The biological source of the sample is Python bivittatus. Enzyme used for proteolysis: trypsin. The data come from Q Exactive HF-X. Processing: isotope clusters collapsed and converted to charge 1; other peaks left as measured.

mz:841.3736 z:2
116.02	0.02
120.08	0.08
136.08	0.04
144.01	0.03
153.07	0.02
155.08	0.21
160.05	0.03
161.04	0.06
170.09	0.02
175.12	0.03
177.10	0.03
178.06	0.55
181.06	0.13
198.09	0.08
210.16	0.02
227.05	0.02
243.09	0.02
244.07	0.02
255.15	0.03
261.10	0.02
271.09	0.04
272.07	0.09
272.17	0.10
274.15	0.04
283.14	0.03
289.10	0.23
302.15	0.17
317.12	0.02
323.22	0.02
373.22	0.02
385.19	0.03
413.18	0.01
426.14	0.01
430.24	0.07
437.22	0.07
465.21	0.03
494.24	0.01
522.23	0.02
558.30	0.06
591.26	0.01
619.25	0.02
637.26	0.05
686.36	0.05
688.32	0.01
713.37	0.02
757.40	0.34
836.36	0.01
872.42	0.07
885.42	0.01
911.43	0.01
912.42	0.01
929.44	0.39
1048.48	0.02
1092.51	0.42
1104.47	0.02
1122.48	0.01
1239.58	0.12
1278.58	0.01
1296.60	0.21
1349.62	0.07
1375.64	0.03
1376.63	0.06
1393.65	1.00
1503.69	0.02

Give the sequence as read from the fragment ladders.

The precursor m/z of 841.3736 at charge 2+ translates to a neutral mass of 1680.733 Da.

y ladder from the C-terminus, baseline water + proton = 19.018:
y1 175.12: +156.10 = R
y2 272.17: +97.05 = P
y3 373.22: +101.05 = T
y4 430.24: +57.02 = G
y5 558.30: +128.06 = Q
y6 686.36: +128.06 = Q
y7 757.40: +71.04 = A
y8 872.42: +115.02 = D
y9 929.44: +57.02 = G
y10 1092.51: +163.07 = Y
y11 1239.58: +147.07 = F
y12 1296.60: +57.02 = G
y13 1393.65: +97.05 = P
What remains between the final y ion and the whole peptide (MH+)? 288.09 = a gap that could be C(+57.02) + Q

What the steps support is (288.09 Da)PGFYGDAQQGTPR; they leave the rest open.

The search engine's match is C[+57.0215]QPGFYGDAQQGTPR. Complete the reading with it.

Gap 288.09 -> C[+57.0215]Q (288.089)
Its calculated mass is 1680.731 Da, and the precursor gives 1680.733.

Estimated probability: 0.99
Fragment assignments:
120.08: imm(F)
136.08: imm(Y)
155.08: int(PG)
175.12: y1
255.15: y2-NH3
261.10: a2
271.09: b2-H2O
272.07: b2-NH3
272.17: y2
289.10: b2
302.15: int(PGF)
373.22: y3
426.14: b4-NH3
430.24: y4
465.21: int(PGFY)
522.23: int(PGFYG)
558.30: y5
637.26: int(PGFYGD)
686.36: y6
688.32: y13-H2O^2
757.40: y7
872.42: y8
911.43: y9-H2O
912.42: y9-NH3
929.44: y9
1092.51: y10
1239.58: y11
1278.58: y12-H2O
1296.60: y12
1375.64: y13-H2O
1376.63: y13-NH3
1393.65: y13
1503.69: y14-H2O